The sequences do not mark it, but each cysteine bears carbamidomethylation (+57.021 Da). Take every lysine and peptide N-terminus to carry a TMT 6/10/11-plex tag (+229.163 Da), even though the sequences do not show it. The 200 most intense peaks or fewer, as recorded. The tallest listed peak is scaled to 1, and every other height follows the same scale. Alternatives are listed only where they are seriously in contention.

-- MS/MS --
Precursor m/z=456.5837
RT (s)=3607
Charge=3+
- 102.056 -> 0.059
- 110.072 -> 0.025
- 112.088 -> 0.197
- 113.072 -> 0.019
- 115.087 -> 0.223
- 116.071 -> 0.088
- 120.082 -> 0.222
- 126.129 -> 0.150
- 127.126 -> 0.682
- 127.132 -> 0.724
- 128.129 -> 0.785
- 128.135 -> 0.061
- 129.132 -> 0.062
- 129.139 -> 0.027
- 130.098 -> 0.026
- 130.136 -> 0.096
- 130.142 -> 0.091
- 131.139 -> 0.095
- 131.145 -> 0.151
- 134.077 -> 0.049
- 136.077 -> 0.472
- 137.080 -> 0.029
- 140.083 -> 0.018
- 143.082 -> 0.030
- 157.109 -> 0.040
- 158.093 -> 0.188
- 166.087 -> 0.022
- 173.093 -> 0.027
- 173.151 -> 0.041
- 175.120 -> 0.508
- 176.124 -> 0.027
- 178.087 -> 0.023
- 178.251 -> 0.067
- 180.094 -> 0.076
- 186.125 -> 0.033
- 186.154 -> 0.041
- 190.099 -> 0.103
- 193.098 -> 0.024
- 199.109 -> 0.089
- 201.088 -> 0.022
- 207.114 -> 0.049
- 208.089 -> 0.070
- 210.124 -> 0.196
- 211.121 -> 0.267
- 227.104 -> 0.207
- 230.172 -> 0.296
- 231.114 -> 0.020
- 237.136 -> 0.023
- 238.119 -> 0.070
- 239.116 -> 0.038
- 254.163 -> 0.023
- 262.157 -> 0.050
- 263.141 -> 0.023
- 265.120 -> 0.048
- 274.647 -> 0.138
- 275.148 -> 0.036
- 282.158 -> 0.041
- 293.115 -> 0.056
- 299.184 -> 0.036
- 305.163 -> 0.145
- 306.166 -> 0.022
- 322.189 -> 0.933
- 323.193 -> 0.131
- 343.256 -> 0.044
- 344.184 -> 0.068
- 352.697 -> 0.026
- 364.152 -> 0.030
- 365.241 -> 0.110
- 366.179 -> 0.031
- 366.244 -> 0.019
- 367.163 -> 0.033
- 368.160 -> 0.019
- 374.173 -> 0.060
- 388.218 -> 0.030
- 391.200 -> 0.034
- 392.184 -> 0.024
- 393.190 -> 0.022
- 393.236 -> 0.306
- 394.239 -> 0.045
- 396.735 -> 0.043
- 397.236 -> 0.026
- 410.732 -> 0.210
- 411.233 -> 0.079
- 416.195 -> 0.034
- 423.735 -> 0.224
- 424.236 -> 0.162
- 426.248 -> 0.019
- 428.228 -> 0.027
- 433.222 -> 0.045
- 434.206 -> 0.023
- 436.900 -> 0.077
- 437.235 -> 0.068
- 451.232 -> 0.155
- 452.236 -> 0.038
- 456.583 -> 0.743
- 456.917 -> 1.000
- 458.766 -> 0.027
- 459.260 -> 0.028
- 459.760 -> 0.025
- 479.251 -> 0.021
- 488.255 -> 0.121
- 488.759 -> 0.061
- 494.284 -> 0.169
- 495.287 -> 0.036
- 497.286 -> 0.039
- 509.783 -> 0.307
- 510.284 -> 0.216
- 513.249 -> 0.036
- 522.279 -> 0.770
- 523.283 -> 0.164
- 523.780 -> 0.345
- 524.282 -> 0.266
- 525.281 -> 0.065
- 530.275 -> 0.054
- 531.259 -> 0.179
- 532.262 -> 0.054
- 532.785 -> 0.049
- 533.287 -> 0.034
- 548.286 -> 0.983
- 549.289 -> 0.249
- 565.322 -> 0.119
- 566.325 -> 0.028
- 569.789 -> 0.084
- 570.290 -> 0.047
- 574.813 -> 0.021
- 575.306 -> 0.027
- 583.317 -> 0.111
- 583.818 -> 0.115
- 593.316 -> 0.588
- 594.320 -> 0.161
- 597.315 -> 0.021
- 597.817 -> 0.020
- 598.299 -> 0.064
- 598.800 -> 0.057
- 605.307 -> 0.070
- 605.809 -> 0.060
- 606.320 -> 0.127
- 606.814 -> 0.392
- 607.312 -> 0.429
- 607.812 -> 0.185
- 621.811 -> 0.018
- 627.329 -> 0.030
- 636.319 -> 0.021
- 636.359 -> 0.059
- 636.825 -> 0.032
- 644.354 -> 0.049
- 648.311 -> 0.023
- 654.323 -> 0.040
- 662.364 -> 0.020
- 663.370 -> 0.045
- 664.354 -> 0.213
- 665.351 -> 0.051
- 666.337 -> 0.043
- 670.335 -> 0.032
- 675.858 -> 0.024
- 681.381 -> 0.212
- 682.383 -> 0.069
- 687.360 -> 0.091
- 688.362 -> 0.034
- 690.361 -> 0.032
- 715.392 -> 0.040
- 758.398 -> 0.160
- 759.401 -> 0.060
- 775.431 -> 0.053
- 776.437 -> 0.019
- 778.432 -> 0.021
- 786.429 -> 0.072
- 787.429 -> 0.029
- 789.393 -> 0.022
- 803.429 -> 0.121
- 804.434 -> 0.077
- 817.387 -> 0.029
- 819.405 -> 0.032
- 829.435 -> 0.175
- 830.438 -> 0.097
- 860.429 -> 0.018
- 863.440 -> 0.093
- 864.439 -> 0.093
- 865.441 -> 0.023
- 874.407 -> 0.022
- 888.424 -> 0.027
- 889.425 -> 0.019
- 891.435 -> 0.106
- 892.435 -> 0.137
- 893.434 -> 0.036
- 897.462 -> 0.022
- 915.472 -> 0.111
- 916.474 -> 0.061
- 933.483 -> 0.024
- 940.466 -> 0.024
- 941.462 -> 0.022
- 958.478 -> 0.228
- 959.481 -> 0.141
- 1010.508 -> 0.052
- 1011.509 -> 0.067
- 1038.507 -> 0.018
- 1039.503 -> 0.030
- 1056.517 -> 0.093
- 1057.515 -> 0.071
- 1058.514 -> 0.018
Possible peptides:
  YEAARPEFR (0.99)
Modified residues: only the fixed ones
Chemical formula: C59[13C]4H95N16[15N]O17
Monoisotopic mass: 1366.7196 Da
Error: +7.0 ppm
Bonds covered: 8 of 8
Order taken from the database: none
Marked peaks:
E immonium: 102.06
R-NH3 immonium: 112.09
internal AA-CO: 115.09
F immonium: 120.08
reporter ion: 126.13
reporter ion: 127.13
reporter ion: 127.13
reporter ion: 128.13
reporter ion: 128.14
reporter ion: 129.13
reporter ion: 129.14
reporter ion: 130.14
reporter ion: 130.14
reporter ion: 131.14
reporter ion: 131.15
Y immonium: 136.08
Y immonium isotope: 137.08
internal AA: 143.08
y(1)-H2O: 157.11
y(1)-NH3: 158.09
internal EA-CO: 173.09
y(1): 175.12
y(1) isotope: 176.12
internal PE-CO: 199.11
internal EA: 201.09
internal PE: 227.10
tag ion: 230.17
internal RP: 254.16
y(4)^2+: 274.65
y(4)^2+ isotope: 275.15
internal AAR: 299.18
y(2)-NH3: 305.16
y(2)-NH3 isotope: 306.17
y(2): 322.19
y(2) isotope: 323.19
y(5)-NH3^2+: 344.18
y(5)^2+: 352.70
a(1): 365.24
a(1) isotope: 366.24
internal PEF: 374.17
y(6)^2+: 388.22
b(1): 393.24
b(1) isotope: 394.24
b(5)^2+: 410.73
b(5)^2+ isotope: 411.23
y(7)^2+: 423.74
y(7)^2+ isotope: 424.24
internal EAAR: 428.23
y(3)-H2O: 433.22
y(3)-NH3: 434.21
y(3): 451.23
y(3) isotope: 452.24
precursor^3+: 456.58
precursor^3+ isotope: 456.92
b(6)^2+: 459.26
b(6)^2+ isotope: 459.76
y(8)-H2O^2+: 479.25
y(8)^2+: 488.26
y(8)^2+ isotope: 488.76
a(2): 494.28
a(2) isotope: 495.29
b(2): 522.28
b(2) isotope: 523.28
b(7)^2+: 523.78
b(7)^2+ isotope: 524.28
y(4)-H2O: 530.28
y(4)-NH3: 531.26
y(4)-NH3 isotope: 532.26
y(4): 548.29
y(4) isotope: 549.29
a(3): 565.32
a(3) isotope: 566.33
b(3)-H2O: 575.31
b(3): 593.32
b(3) isotope: 594.32
b(8)^2+: 597.32
b(8)^2+ isotope: 597.82
a(4): 636.36
b(4): 664.35
y(5)-NH3: 687.36
y(5)-NH3 isotope: 688.36
y(6)-NH3: 758.40
y(6)-NH3 isotope: 759.40
y(6): 775.43
y(6) isotope: 776.44
b(5)-NH3: 803.43
b(5)-NH3 isotope: 804.43
y(7)-NH3: 829.44
y(7)-NH3 isotope: 830.44
y(8)-NH3: 958.48
y(8)-NH3 isotope: 959.48

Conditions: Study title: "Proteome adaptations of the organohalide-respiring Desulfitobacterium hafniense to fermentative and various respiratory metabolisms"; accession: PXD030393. Organism of origin: Desulfitobacterium hafniense DCB-2. Experimental condition: strain: DCB-2; material: cells; extract: OFF-Gel peptide fraction; fraction: 08. Proteins were subjected to digestion with trypsin. For these measurements the instrument was Orbitrap Fusion Lumos and fragmentation was done by HCD.